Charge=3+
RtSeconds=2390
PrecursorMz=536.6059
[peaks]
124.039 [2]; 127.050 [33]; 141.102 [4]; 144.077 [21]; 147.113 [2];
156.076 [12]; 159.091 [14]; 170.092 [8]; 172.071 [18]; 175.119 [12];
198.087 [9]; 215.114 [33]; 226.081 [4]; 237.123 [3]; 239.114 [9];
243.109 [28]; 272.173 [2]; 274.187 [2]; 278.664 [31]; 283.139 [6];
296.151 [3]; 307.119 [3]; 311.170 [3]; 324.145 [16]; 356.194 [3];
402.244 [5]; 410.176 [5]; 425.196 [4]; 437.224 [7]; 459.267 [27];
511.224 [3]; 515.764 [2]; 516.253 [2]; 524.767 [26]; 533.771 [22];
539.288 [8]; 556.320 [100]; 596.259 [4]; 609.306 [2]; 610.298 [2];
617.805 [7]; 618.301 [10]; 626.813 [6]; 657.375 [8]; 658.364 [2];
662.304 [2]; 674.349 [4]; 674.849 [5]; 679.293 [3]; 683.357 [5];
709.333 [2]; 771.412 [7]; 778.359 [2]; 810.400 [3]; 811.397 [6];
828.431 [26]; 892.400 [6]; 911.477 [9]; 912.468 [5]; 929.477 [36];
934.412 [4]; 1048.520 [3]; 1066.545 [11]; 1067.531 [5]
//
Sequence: [Carbamidomethyl]-NALWHTGNTPGQVR (85%)
Mods: carbamidomethylation on the N-terminus
Elemental formula: C69H106N24O21
Theoretical neutral mass: 1606.7964 Da
Precursor mass error: -0.4 ppm
Cleavages seen: 13 of 13
Order taken from the database: none
Peak assignments:
y1: 175.119
y2: 274.187
y3: 402.244
y4: 459.267
y5: 556.320
y5 2+: 278.664
y6: 657.375
y7: 771.412
y8: 828.431
y9: 929.477
y10: 1066.545
y10 2+: 533.771
y11 2+: 626.813
y12 2+: 683.357
b1: 172.071
b2: 243.109
b3: 356.194
y5-NH3: 539.288
y8-NH3: 811.397
y9-H2O: 911.477
y10-H2O: 1048.520
y10-H2O 2+: 524.767
y11-H2O 2+: 617.805
y11-NH3 2+: 618.301
y12-H2O 2+: 674.349
b2-NH3: 226.081
b5-NH3: 662.304
b8-NH3: 934.412
a1: 144.077
a2: 215.114
int(HT): 239.114
int(PGQ): 283.139
int(WH-CO): 296.151
int(WH): 324.145
int(HTGN): 410.176
int(WHT): 425.196
imm(W): 159.091
y12-H2O 2+ iso1: 674.849

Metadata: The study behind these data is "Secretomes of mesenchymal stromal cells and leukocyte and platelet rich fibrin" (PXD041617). The specimen is from Homo sapiens. Experimental condition: material: L-PRF conditioned medium; extract: conditioned medium, 3 kDa ultrafiltration. The digesting enzyme was trypsin. Instrument used: LTQ Orbitrap Elite. Fragmentation used: HCD.